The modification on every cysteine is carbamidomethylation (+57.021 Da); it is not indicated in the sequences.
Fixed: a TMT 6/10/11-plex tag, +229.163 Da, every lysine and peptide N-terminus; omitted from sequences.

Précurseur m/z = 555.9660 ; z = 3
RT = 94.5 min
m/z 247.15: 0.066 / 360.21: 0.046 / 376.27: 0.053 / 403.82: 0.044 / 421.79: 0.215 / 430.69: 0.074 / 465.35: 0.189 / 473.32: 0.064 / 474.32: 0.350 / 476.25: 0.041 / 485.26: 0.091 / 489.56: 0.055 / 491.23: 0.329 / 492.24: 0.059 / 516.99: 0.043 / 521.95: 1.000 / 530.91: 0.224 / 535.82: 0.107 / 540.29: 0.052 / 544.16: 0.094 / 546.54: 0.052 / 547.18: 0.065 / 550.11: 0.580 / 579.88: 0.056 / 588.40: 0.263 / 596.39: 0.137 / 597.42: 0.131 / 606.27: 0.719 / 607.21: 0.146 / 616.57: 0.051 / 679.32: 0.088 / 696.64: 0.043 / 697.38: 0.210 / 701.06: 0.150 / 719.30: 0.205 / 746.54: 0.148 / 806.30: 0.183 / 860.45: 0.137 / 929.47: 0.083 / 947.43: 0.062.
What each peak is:
491.23,y4
606.27,y5
719.30,y6
360.21,y6(2+)
806.30,y7
403.82,y7(2+)
485.26,y8(2+)
535.82,y9(2+)
596.39,b4
697.38,b5
860.45,b6
430.69,b6(2+)
947.43,b7
474.32,b7(2+)
530.91,b8(2+)
588.40,b9(2+)
746.54,b12(2+)
476.25,y8-H2O(2+)
679.32,b5-H2O
421.79,b6-H2O(2+)
929.47,b7-H2O
465.35,b7-H2O(2+)
521.95,b8-H2O(2+)
550.11,p-H2O(3+)
492.24,y4+i
607.21,y5+i
Assignment: IGPVTYSIDGCVR (prob. 99%)
Modifications: only the fixed ones | Molecular formula: C70[13C]4H121N18[15N]O22S | Monoisotopic mass: 1664.8759 Da | Precursor mass error: +0.2 ppm | Cleavages seen: 7 of 12 | Observed mass: 1664.876 Da | Stretches of unproven order: I1-V4, G10-V12

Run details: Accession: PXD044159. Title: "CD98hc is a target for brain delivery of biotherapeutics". Sample from Homo sapiens. Digestion protease: trypsin. Instrument and fragmentation method: Orbitrap Fusion, CID. The fragment scans are low resolution (about ±0.5 m/z).